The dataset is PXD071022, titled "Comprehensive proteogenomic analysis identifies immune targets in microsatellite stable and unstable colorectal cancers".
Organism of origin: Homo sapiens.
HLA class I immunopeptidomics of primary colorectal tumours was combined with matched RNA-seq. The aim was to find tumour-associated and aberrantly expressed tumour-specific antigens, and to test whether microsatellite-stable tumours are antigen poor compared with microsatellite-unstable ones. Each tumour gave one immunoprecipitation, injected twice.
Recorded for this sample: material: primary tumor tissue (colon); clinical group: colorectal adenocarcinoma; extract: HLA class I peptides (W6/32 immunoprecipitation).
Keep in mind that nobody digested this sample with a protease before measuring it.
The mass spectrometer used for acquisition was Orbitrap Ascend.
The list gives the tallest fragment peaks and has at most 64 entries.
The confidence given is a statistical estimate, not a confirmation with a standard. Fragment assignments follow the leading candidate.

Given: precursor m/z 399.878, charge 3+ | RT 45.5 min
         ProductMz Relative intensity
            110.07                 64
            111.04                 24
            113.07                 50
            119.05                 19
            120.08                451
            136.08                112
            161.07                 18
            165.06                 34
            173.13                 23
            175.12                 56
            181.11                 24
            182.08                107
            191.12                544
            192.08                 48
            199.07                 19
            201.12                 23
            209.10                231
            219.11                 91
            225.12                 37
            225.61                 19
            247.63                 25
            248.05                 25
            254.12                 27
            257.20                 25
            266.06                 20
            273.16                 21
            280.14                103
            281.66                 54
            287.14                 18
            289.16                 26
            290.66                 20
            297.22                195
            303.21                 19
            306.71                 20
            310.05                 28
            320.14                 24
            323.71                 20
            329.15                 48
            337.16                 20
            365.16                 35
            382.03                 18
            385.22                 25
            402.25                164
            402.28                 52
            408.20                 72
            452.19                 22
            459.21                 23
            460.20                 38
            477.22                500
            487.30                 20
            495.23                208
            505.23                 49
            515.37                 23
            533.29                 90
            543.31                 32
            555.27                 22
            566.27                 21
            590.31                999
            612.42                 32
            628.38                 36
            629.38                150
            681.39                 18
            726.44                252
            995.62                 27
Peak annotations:
mz,ion
402.25,y3
533.29,y4
590.31,y5
209.10,b2
280.14,b3
408.20,b4
495.23,b5
385.22,y3-NH3
477.22,b5-H2O
181.11,a2
173.13,int. SI-CO
201.12,int. SI
287.14,int. AQS
337.16,int. HAQ
459.21,int. GMNR
110.07,imm. H
Proposed sequence: AHAQSIGMNRL
Confidence: high, 99%
Could also be: none
Formula: C49H84N18O15S
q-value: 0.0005
Protein match: DNA replication licensing factor MCM3 (MCM3, P25205)
Position in protein: 758-768
Organism: Homo sapiens
Observed mass: 1196.612 Da
Order taken from the database: A1-H2, N9-L11